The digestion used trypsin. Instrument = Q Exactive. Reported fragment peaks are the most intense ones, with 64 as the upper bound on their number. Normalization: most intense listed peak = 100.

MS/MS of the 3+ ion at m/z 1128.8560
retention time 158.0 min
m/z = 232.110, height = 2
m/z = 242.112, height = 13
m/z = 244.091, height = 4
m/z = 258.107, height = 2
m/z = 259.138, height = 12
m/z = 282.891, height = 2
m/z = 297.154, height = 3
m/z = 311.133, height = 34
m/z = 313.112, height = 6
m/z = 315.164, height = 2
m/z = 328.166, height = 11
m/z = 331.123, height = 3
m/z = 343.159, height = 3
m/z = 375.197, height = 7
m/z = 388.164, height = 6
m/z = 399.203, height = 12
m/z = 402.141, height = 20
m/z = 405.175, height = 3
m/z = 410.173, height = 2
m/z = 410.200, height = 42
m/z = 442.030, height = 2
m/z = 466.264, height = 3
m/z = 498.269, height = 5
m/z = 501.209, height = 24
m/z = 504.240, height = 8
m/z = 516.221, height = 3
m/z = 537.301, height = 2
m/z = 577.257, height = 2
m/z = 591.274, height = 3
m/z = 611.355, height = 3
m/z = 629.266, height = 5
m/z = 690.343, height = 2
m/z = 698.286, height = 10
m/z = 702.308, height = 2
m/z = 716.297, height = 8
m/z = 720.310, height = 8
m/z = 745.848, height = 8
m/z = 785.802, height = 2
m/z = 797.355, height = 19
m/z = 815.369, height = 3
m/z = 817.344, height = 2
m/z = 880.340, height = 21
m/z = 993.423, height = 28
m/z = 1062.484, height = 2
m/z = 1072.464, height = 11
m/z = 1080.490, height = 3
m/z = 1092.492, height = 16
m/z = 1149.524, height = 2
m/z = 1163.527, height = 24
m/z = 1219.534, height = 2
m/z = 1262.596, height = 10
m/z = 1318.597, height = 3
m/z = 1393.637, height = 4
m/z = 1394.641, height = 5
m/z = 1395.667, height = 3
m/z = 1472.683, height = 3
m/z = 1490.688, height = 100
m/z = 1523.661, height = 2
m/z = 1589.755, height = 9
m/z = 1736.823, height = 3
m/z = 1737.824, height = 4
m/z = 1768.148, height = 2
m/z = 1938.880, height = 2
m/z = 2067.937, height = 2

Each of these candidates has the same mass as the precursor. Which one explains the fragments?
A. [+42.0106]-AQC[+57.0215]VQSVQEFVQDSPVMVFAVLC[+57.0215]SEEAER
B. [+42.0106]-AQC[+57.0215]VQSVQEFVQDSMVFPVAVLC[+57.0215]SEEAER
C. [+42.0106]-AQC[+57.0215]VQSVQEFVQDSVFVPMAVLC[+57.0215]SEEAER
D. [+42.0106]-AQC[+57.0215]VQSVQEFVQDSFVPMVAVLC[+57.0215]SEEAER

Best fit: D

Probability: 99%
Fragment annotation: 242.11 = b2, 244.09 = internal-QD, 258.11 = internal-QE, 297.15 = internal-VQS-H2O, 313.11 = internal-QDS-H2O, 315.16 = internal-VQS, 328.17 = internal-VPM, 331.12 = internal-QDS, 343.16 = internal-VQD, 375.20 = y3, 388.16 = internal-QC[+57.0215]V, 399.20 = internal-PMVA, 402.14 = b3, 405.18 = internal-QEF, 498.27 = internal-PMVAV, 501.21 = b4, 504.24 = y4, 516.22 = internal-QC[+57.0215]VQ, 611.36 = internal-PMVAVL, 629.27 = b5, 698.29 = b6-H2O, 716.30 = b6, 720.31 = y6, 745.85 = y13++, 797.36 = b7-H2O, 815.37 = b7, 880.34 = y7, 993.42 = y8, 1072.46 = b9, 1092.49 = y9, 1163.53 = y10, 1219.53 = b10, 1262.60 = y11, 1318.60 = b11, 1393.64 = y12, 1394.64 = y12 iso1, 1472.68 = y13-H2O, 1490.69 = y13, 1589.76 = y14, 1736.82 = y15, 1737.82 = y15 iso1, 1938.88 = y17